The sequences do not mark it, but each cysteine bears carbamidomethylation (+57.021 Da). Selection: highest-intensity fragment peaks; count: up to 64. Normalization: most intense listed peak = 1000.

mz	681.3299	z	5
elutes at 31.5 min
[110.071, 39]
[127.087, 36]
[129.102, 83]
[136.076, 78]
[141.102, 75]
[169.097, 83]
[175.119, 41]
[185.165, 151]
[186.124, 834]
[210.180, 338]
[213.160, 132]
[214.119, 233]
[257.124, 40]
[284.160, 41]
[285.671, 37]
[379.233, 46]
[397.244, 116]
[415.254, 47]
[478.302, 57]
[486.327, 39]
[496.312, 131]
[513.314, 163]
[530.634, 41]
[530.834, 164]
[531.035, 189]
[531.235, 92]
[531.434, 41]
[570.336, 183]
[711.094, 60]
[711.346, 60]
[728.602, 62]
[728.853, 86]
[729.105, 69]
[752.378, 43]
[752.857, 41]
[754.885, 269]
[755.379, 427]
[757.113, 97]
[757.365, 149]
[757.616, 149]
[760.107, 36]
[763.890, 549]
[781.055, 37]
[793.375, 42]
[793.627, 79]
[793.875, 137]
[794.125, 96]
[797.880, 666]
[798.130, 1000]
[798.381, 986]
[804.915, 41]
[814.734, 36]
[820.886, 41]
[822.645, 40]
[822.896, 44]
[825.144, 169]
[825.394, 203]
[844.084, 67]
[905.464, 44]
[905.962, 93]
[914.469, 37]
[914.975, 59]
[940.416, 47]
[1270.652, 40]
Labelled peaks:
175.119,y(1)
513.314,y(5)
781.055,y(22)(3+)
814.734,y(23)(3+)
214.119,b(2)
531.235,b(10)(2+)
186.124,a(2)
110.071,imm(H)
136.076,imm(Y)
Assignment: NVYNASSHSTSGFASTFREDNSSNSLKPGLAR at M+1 (0.55)
Measured neutral mass: 3401.613 Da (M+1 peak)

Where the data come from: Sampled organism(s): Homo sapiens. The sample: strain: U2OS; material: cells; extract: SUMO-modified peptides enriched; method: Q Exactive HF, fractionated; fraction: fraction 5. Cleavage enzyme: trypsin. Precursor fragmentation: HCD.